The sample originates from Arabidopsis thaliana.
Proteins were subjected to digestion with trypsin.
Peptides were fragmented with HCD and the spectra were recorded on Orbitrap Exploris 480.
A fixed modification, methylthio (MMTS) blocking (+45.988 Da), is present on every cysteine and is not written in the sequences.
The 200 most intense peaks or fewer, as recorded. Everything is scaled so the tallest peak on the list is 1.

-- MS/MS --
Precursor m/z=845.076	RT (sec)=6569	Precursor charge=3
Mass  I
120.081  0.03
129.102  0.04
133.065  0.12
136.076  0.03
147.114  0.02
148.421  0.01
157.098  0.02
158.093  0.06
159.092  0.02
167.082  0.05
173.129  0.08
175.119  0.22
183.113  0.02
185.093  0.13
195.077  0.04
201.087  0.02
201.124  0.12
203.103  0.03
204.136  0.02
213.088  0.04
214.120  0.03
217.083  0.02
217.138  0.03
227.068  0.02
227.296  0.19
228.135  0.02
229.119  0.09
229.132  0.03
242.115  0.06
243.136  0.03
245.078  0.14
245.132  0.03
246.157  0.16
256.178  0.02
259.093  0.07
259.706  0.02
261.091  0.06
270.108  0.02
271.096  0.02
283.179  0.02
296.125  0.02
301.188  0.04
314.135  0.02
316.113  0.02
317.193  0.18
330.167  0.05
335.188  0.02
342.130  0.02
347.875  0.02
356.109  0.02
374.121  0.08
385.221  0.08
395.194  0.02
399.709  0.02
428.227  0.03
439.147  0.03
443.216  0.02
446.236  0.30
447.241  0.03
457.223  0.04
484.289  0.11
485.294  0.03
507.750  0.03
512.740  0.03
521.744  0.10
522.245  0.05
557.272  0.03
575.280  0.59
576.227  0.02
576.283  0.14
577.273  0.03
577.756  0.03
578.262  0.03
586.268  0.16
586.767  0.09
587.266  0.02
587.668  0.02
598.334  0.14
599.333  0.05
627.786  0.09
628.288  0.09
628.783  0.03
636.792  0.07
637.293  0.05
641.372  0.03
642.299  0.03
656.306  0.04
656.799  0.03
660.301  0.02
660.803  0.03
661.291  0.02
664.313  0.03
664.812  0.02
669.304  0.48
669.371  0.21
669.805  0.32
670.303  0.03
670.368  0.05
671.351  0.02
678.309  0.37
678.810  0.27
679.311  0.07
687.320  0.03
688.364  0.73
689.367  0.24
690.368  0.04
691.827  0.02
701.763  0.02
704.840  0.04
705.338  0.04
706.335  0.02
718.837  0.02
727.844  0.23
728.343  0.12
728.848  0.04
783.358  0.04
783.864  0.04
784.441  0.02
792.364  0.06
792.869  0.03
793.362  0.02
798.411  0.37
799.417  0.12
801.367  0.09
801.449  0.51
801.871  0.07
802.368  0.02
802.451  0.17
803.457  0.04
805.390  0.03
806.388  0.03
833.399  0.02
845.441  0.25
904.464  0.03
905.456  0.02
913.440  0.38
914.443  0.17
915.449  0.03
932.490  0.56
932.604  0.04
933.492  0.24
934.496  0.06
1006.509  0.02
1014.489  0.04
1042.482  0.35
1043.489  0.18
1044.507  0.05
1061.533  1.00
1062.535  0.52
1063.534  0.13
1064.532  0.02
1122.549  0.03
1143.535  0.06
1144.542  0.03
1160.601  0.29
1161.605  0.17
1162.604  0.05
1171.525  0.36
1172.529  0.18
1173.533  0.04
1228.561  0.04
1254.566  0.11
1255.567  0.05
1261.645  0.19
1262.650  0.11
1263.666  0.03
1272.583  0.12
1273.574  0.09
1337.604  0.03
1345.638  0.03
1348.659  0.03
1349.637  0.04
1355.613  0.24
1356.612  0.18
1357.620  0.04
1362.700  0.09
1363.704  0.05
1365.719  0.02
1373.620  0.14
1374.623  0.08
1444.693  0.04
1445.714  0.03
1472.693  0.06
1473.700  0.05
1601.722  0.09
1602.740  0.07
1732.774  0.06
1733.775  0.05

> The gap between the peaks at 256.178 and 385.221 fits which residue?
Measured gap 129.043 versus residue mass 129.043: a match to glutamate (E).

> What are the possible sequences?
RVEVNAEDEETTVEMILEEAAR - 99%

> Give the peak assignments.
b2-NH3++ = 120.081; y1-NH3 = 158.093; internal-TV-CO = 173.129; y1 = 175.119; internal-TV-H2O = 183.113; internal-TT-H2O = 185.093; internal-AE = 201.087; internal-TV = 201.124; internal-TT = 203.103; internal-VN = 214.120; internal-ED-CO = 217.083; internal-MI-CO = 217.138; internal-ED-H2O = 227.068; internal-VE = 229.119; y2-NH3 = 229.132; internal-LE = 243.136; internal-ED = 245.078; internal-MI = 245.132; y2 = 246.157; b2 = 256.178; internal-EE = 259.093; internal-EM = 261.091; internal-AED = 316.113; y3 = 317.193; internal-TVE = 330.167; b6++ = 335.188; internal-EDE-H2O = 356.109; internal-EDE = 374.121; b3 = 385.221; b7++ = 399.709; y4-H2O = 428.227; internal-LEEA = 443.216; y4 = 446.236; y4 13C = 447.241; b8++ = 457.223; b4 = 484.289; b4 13C = 485.294; b9-H2O++ = 512.740; b9++ = 521.744; b9++ 13C = 522.245; y5-H2O = 557.272; y5 = 575.280; y5 13C = 576.283; b10-NH3++ = 577.756; b10-NH3++ 13C = 578.262; b10++ = 586.268; b10++ 13C = 586.767; b10++ 13C2 = 587.266; b5 = 598.334; b5 13C = 599.333; b11-H2O++ = 627.786; b11-H2O++ 13C = 628.288; b11++ = 636.792; b11++ 13C = 637.293; a6 = 641.372; b6 = 669.371; b6 13C = 670.368; b12-H2O++ = 678.309; b12-H2O++ 13C = 678.810; b12-H2O++ 13C2 = 679.311; b12++ = 687.320; y6 = 688.364; y6 13C = 689.367; y6 13C2 = 690.368; b13-H2O++ = 727.844; b13-H2O++ 13C = 728.343; b13-H2O++ 13C2 = 728.848; b14-H2O++ = 792.364; b14-H2O++ 13C = 792.869; b7 = 798.411; b7 13C = 799.417; b14++ = 801.367; y7 = 801.449; b14++ 13C = 801.871; b14++ 13C2 = 802.368; y7 13C = 802.451; y7 13C2 = 803.457; b8 = 913.440; b8 13C = 914.443; b8 13C2 = 915.449; y8 = 932.490; y8 13C = 933.492; y8 13C2 = 934.496; a9 = 1014.489; b9 = 1042.482; b9 13C = 1043.489; y9 = 1061.533; y9 13C = 1062.535; y9 13C2 = 1063.534; y9 13C3 = 1064.532; a10 = 1143.535; a10 13C = 1144.542; y10 = 1160.601; y10 13C = 1161.605; y10 13C2 = 1162.604; b10 = 1171.525; b10 13C = 1172.529; b10 13C2 = 1173.533; b11-H2O = 1254.566; b11-H2O 13C = 1255.567; y11 = 1261.645; y11 13C = 1262.650; b11 = 1272.583; b12-H2O = 1355.613; b12-H2O 13C = 1356.612; b12-H2O 13C2 = 1357.620; y12 = 1362.700; y12 13C = 1363.704; b12 = 1373.620; b12 13C = 1374.623; a13 = 1444.693; b13 = 1472.693; b13 13C = 1473.700; b14 = 1601.722; b15 = 1732.774; b15 13C = 1733.775